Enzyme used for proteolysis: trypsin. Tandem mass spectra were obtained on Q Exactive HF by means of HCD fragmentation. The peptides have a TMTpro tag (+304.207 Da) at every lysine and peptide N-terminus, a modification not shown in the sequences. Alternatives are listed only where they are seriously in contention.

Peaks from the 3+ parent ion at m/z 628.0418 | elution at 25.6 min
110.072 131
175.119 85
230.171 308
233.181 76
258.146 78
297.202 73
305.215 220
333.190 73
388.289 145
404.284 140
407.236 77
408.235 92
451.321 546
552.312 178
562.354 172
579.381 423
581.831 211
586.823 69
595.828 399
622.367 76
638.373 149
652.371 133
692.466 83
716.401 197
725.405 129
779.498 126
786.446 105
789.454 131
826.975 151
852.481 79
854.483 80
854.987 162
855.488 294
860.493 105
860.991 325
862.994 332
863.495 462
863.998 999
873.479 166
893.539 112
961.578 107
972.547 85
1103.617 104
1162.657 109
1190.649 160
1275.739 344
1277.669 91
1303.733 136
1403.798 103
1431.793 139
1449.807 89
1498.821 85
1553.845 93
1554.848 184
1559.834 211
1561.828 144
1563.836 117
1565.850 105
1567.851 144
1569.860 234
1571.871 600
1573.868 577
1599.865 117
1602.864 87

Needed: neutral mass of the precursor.
1881.104 Da, i.e. (m/z − 1.00728) × 3.

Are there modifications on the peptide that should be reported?
No, nothing to report.

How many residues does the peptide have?
A total of 11 residues.

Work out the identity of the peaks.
{"451.321": "y1", "579.381": "y2", "692.466": "y3", "779.498": "y4", "893.539": "y5", "404.284": "b1", "1103.617": "b7", "552.312": "b7^2", "1190.649": "b8", "595.828": "b8^2", "1303.733": "b9", "652.371": "b9^2", "1431.793": "b10", "716.401": "b10^2", "562.354": "y2-NH3", "786.446": "b4-NH3", "873.479": "b5-NH3", "972.547": "b6-NH3", "586.823": "b8-H2O^2", "1162.657": "a8", "1275.739": "a9", "1403.798": "a10", "622.367": "p-NH3^3", "305.215": "intact tag"}

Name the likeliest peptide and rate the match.
* VNRESVNSIQK (prob. 99%)

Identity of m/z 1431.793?
The peak at m/z 1431.793 comes from b10, that is, the first 10 residues (VNRESVNSIQ), charge 1+.

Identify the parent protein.
Carnitine O-acetyltransferase (Crat, P47934), residues 271 to 281.